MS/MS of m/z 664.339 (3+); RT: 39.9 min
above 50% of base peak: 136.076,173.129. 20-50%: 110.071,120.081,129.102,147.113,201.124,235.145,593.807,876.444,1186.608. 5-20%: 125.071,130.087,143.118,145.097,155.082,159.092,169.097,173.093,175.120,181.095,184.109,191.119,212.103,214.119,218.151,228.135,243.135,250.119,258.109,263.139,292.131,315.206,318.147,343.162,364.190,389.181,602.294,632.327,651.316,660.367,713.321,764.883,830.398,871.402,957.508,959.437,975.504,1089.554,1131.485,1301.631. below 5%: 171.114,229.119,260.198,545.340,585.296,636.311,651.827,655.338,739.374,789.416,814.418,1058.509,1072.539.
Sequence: TVYVGGLDPNVSEDELRK, 99%
Modified residues: none; Formula: C86H139N23O31; Bonds covered: 12 of 17; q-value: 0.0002
Fragment assignments:
129.102  y1-18
130.087  y1-17
136.076  imm Y
143.118  internal-GL-28
147.113  y1
171.114  internal-GL
173.129  a2
184.109  internal-PN-28
201.124  b2
212.103  internal-PN
214.119  internal-NV
228.135  internal-GGL
229.119  internal-LD
235.145  internal-VY-28
243.135  internal-EL
263.139  internal-VY
343.162  internal-GGLD
364.190  b3
545.340  y4
585.296  y10-17(2+)
593.807  y10(2+)
651.316  y11(2+)
660.367  y5
764.883  y14(2+)
789.416  y6
814.418  y15(2+)
876.444  y7
957.508  y8-18
975.504  y8
1072.539  y9-17
1089.554  y9
1186.608  y10
1301.631  y11

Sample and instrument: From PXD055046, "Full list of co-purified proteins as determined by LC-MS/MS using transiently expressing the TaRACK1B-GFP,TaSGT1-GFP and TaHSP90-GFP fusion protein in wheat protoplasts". This one is from Triticum aestivum. The sample: material: protoplasts; genotype: transient expression of TaSGT1-GFP; treatment: bait TaSGT1-GFP; time: 16 h after transfection; extract: immunoprecipitation eluate. Proteolytic enzyme: trypsin. Fragmentation by HCD.